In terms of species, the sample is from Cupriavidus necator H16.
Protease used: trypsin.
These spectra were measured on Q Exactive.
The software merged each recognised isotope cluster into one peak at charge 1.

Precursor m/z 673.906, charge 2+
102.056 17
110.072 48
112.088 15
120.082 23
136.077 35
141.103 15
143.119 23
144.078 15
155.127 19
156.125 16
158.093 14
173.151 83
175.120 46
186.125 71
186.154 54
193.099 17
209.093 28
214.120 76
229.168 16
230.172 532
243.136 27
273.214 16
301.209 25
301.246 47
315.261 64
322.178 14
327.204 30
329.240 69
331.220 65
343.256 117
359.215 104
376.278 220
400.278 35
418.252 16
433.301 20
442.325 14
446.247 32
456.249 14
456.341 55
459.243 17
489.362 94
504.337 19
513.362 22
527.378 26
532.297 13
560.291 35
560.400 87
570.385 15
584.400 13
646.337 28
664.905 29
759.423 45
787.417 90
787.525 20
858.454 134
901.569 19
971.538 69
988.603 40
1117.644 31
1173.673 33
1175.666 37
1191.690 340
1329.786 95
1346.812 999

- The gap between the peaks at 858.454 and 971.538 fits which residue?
  Measured gap 113.084 versus residue mass 113.084: a match to leucine or isoleucine (L/I).

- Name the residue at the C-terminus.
  Lysine, symbol K.

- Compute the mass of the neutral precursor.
  It is 1345.797 Da, since (m/z − 1.00728) × 2 gives that value.

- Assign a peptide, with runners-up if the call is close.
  {"(+229.16)-ESNNLAIK(+229.16)": "99%"}

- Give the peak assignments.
  - Imm-E, 102.056
- cleaved tag, 230.172
- a_1, 331.220
- b_1, 359.215
- y_1, 376.278
- a_2, 418.252
- b_2, 446.247
- y_2, 489.362
- a_3, 532.297
- b_3, 560.291
- y_3, 560.400
- precursor-H2O²⁺, 664.905
- a_5, 759.423
- b_5, 787.417
- y_5, 787.525
- b_6, 858.454
- y_6, 901.569
- b_7, 971.538
- y_7, 988.603
- precursor, 1346.812

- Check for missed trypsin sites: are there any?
  No missed sites.

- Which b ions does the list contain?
  b1, b2, b3, b5, b6 and b7.